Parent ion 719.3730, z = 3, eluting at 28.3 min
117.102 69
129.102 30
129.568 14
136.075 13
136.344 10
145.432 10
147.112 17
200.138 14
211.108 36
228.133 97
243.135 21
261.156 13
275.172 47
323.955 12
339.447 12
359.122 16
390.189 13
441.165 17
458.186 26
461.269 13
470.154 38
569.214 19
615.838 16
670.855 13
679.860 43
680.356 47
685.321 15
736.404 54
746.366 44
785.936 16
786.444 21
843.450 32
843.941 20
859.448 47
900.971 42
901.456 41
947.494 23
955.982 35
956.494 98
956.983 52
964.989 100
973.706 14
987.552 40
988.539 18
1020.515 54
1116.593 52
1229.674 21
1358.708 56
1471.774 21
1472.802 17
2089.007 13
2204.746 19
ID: VQQDDVIEIEKLNLEDGAK [99%]
Chemical formula: C92H154N24O35 | Theoretical neutral mass: 2155.1008 Da | Precursor mass error: -1.7 ppm | Share of listed intensity explained: 71% | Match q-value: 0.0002 | Source protein: Large ribosomal subunit protein bL21 (rplU, A0A4P9C3V0) | Position in protein: 14-32 | Organism: Eubacterium maltosivorans | Observed mass: 2155.097 Da | Residues whose order the peaks leave open: V1-Q2, N13-D16, G17-A18
Marked peaks: 129.102 [y1-H2O+] | 147.112 [y1+] | 200.138 [a2+] | 211.108 [b2-NH3+] | 228.133 [b2+] | 243.135 [int. IE] | 275.172 [y3+] | 359.122 [int. QDD] | 458.186 [int. QDDV] | 569.214 [b5-NH3+] | 670.855 [y12-H2O++] | 679.860 [y12++] | 680.356 [y12++ 13C] | 685.321 [b6+] | 736.404 [y13++] | 746.366 [y7+] | 785.936 [y14++] | 786.444 [y14++ 13C] | 843.450 [y15++] | 859.448 [y8+] | 900.971 [y16++] | 955.982 [y17-H2O++] | 956.494 [y17-NH3++] | 964.989 [y17++] | 987.552 [y9+] | 1020.515 [y18-NH3++] | 1116.593 [y10+] | 1229.674 [y11+] | 1358.708 [y12+] | 1471.774 [y13+]

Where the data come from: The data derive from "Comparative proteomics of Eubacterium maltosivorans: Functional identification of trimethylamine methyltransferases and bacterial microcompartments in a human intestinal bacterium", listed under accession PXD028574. Organism: Eubacterium maltosivorans. The peptides result from digestion with trypsin. Setup: Orbitrap Exploris 480, HCD.